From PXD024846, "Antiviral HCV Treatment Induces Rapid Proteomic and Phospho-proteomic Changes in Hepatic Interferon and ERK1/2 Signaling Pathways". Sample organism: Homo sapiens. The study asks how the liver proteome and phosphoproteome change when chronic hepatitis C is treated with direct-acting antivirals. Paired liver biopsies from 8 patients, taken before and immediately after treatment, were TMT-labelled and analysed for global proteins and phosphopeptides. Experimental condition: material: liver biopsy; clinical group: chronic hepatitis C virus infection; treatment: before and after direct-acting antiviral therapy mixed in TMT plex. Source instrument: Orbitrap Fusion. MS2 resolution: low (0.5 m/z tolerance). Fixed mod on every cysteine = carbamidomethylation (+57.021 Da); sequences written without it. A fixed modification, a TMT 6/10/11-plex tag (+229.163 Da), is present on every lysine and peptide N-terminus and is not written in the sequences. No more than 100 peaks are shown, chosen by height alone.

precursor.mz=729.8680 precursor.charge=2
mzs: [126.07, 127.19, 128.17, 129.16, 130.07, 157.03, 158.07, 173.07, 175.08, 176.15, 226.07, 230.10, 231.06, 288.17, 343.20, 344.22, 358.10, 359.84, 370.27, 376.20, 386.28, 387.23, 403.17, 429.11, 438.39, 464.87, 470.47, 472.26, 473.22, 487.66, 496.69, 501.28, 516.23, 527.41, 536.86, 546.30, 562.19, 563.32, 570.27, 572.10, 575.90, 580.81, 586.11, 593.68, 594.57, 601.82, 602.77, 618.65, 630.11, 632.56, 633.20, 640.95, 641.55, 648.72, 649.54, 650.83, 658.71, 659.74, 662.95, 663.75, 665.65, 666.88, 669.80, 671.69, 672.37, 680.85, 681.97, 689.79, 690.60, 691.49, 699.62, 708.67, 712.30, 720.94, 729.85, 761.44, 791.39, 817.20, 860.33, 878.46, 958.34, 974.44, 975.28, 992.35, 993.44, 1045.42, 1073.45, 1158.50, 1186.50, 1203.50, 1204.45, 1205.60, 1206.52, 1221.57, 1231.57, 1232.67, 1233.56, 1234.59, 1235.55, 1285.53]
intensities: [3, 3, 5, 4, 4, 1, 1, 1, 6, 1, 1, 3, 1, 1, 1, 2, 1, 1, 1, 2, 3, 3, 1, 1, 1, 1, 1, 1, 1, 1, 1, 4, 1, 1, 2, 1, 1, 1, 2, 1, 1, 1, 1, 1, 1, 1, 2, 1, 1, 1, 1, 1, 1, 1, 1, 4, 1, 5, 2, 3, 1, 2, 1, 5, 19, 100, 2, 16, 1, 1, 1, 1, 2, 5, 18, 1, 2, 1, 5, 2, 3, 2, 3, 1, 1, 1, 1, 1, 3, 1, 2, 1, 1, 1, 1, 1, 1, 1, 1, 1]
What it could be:
1) RDS(ph)FQEVLR [0.99]
Calculated mass: 1457.7231 Da
Mass error: -1.1 ppm
Protein: Collagen alpha-3(VI) chain (COL6A3, P12111)
Organism: Homo sapiens
Neutral mass: 1457.721 Da
Order taken from the database: F4-E6, V7-L8
Peak assignments: 175.08 = y1; 387.23 = y3; 791.39 = y6; 958.34 = y7; 386.28 = b1; 501.28 = b2; 860.33 = y7-H3PO4; 570.27 = b3-H3PO4; 974.44 = b6-H3PO4; 1186.50 = b8-H3PO4; 680.85 = prec-H3PO4++; 720.94 = prec-H2O++